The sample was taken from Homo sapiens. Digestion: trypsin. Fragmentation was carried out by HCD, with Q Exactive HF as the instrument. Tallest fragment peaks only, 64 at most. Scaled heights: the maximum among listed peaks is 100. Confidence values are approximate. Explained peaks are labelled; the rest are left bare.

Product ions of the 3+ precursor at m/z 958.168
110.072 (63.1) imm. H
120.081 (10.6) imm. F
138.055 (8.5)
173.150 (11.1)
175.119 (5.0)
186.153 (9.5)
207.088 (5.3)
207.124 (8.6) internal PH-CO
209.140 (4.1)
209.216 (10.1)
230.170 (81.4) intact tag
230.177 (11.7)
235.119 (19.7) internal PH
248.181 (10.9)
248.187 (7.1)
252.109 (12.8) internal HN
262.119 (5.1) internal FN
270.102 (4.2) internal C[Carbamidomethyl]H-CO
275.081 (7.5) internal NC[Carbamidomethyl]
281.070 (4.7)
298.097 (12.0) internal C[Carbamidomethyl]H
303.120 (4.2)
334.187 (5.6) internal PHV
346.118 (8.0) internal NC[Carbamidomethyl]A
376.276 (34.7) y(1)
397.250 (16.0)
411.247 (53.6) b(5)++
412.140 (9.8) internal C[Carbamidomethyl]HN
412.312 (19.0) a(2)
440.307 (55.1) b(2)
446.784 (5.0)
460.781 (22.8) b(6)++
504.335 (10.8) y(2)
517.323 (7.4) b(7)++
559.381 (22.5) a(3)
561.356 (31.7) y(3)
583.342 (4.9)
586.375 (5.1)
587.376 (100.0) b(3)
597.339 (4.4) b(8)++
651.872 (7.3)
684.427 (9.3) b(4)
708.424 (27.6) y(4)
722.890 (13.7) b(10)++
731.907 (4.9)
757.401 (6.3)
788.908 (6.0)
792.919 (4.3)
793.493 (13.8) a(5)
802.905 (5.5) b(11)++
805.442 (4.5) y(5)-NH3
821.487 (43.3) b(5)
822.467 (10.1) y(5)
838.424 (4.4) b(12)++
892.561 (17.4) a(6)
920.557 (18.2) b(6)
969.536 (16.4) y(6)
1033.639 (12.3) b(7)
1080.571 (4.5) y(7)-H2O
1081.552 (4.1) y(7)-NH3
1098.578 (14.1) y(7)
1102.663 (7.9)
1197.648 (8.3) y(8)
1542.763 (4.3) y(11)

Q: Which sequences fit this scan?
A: [TMT6plex]-PLFPHVLC[Carbamidomethyl]HNC[Carbamidomethyl]AVEFNFGQK[TMT6plex] 0.99